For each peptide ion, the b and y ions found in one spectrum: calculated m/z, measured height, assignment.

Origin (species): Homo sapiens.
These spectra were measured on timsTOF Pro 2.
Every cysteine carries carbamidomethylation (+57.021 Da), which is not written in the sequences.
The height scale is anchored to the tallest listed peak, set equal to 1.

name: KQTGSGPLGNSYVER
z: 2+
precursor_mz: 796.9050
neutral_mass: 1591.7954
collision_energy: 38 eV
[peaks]
  '415.230','0.787' b4
  '769.420','0.112' b8
  '824.390','0.517' y7
  '1027.517','0.562' b11
  '1235.601','0.247' y12
  '1336.649','1.000' y13

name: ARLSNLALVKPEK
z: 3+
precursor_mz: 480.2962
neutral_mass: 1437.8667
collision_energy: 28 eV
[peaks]
  '276.155','0.238' y2
  '328.198','0.738' b6^2
  '357.231','0.379' y6^2
  '373.208','0.577' y3
  '392.750','0.339' y7^2
  '428.262','0.274' b4
  '501.303','0.214' y4
  '542.305','0.673' b5
  '582.367','0.258' b11^2
  '600.372','0.294' y5
  '646.888','0.314' b12^2
  '655.389','1.000' b6
  '713.456','0.746' y6
  '726.426','0.444' b7
  '784.493','0.508' y7
  '839.510','0.541' b8
  '897.577','0.214' y8
  '938.578','0.355' b9
  '1066.673','0.194' b10

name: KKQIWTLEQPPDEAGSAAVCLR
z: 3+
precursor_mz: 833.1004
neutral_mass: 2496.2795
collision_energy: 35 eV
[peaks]
  '288.203','0.065' y2
  '448.234','0.101' y3
  '449.779','0.136' b7^2
  '498.340','0.124' b4
  '547.302','0.015' y4
  '578.330','0.149' b9^2
  '618.339','0.088' y5
  '626.856','0.115' b10^2
  '671.825','0.197' y13^2
  '675.382','0.146' b11^2
  '684.419','0.153' b5
  '689.376','0.102' y6
  '732.896','0.107' b12^2
  '735.854','0.129' y14^2
  '776.408','0.096' y7
  '785.467','0.204' b6
  '797.417','0.082' b13^2
  '832.936','0.084' b14^2
  '833.430','1.000' y8
  '856.917','0.149' y16^2
  '861.446','0.054' b15^2
  '898.551','0.017' b7
  '904.467','0.070' y9
  '907.441','0.132' y17^2
  '1000.481','0.045' y18^2
  '1027.594','0.084' b8
  '1033.510','0.124' y10
  '1148.536','0.065' y11
  '1155.652','0.197' b9
  '1185.099','0.062' y21^2
  '1245.589','0.077' y12
  '1342.642','0.015' y13

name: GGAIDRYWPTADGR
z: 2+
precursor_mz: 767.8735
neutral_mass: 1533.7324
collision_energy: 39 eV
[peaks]
  '232.140','0.578' y2
  '347.167','0.725' y3
  '616.305','0.716' y6
  '733.363','0.367' b7
  '802.384','0.661' y7
  '919.442','0.449' b8
  '965.448','0.422' y8
  '1188.580','0.486' b11
  '1303.607','1.000' b12
  '1360.628','0.899' b13

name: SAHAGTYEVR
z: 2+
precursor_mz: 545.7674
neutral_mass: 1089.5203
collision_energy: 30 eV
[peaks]
  '274.187','0.220' y2
  '296.135','0.462' b3
  '367.172','0.636' b4
  '667.341','0.841' y5
  '724.362','0.682' y6
  '795.400','1.000' y7
  '817.348','0.682' b8
  '916.416','0.477' b9
  '932.458','0.599' y8

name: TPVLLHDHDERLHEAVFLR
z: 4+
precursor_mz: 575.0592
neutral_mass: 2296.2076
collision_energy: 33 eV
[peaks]
  '298.176','0.518' b3
  '411.260','1.000' b4
  '435.271','0.794' y3
  '570.835','0.582' y9^2
  '605.377','0.411' y5
  '635.357','0.695' y10^2
  '692.870','0.596' y11^2
  '734.420','0.468' y6
  '761.400','0.929' y12^2
  '818.913','0.589' y13^2
  '871.478','0.646' y7
  '887.443','0.560' y14^2
  '943.985','0.596' y15^2
  '984.562','0.206' y8
  '1000.527','0.610' y16^2
  '1028.516','0.333' b9
  '1269.706','0.354' y10

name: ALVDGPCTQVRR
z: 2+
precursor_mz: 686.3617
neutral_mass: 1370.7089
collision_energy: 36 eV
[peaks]
  '284.197','1.000' b3
  '713.329','0.944' b7
  '916.478','0.648' y7
  '973.500','0.778' y8
  '1088.527','0.759' y9
  '1197.604','0.889' b11

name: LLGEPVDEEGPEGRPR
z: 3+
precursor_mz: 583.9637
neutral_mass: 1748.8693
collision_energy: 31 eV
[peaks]
  '384.709','0.395' y7^2
  '413.239','0.571' b4
  '485.294','0.298' y4
  '513.752','0.268' y9^2
  '571.265','0.317' y10^2
  '609.361','0.273' b6
  '669.326','0.502' y12^2
  '733.847','0.473' y13^2
  '762.358','1.000' y14^2
  '768.411','0.185' y7
  '818.900','0.664' y15^2
  '1026.496','0.102' y9
  '1141.523','0.375' y10

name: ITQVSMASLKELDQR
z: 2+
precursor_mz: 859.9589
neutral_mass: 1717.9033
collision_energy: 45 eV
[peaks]
  '303.178','0.397' y2
  '343.198','0.212' b3
  '418.204','0.397' y3
  '442.266','0.285' b4
  '529.298','0.469' b5
  '531.289','0.352' y4
  '660.331','0.291' y5
  '660.339','1.000' b6
  '731.376','0.050' b7
  '788.426','0.357' y6
  '818.408','0.363' b8
  '901.510','0.643' y7
  '931.492','0.117' b9
  '988.542','0.330' y8
  '1059.579','0.357' y9
  '1059.587','0.318' b10
  '1188.629','0.385' b11
  '1190.620','0.262' y10
  '1277.652','0.313' y11
  '1301.713','0.335' b12
  '1376.720','0.212' y12
  '1416.740','0.296' b13
  '1504.779','0.145' y13

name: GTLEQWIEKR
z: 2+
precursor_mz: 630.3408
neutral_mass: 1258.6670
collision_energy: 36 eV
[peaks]
  '303.214','0.779' y2
  '401.203','0.317' b4
  '432.257','1.000' y3
  '529.262','0.172' b5
  '545.341','0.469' y4
  '715.341','0.724' b6
  '731.420','0.469' y5
  '859.478','0.372' y6
  '988.521','0.642' y7
  '1085.563','0.331' b9
  '1101.605','0.365' y8

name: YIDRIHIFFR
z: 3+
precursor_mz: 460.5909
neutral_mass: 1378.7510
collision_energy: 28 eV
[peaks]
  '399.716','0.699' b6^2
  '469.256','0.558' y3
  '494.796','1.000' y7^2
  '548.283','0.673' b4
  '552.309','0.622' y8^2
  '582.340','0.192' y4
  '608.851','0.596' y9^2
  '661.367','0.263' b5
  '719.399','0.353' y5
  '798.426','0.269' b6

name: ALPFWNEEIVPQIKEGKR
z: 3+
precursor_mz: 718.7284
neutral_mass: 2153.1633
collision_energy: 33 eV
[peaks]
  '478.288','0.804' y8^2
  '489.278','0.493' y4
  '527.822','0.574' y9^2
  '584.364','0.385' y10^2
  '615.329','0.385' b5
  '617.373','0.500' y5
  '648.885','0.514' y11^2
  '713.407','0.662' y12^2
  '729.372','0.236' b6
  '730.457','0.358' y6
  '770.428','0.547' y13^2
  '858.516','0.331' y7
  '863.468','0.635' y14^2
  '937.002','0.642' y15^2
  '955.568','0.662' y8
  '985.528','1.000' y16^2
  '1054.637','0.446' y9
  '1100.541','0.304' b9
  '1199.609','0.061' b10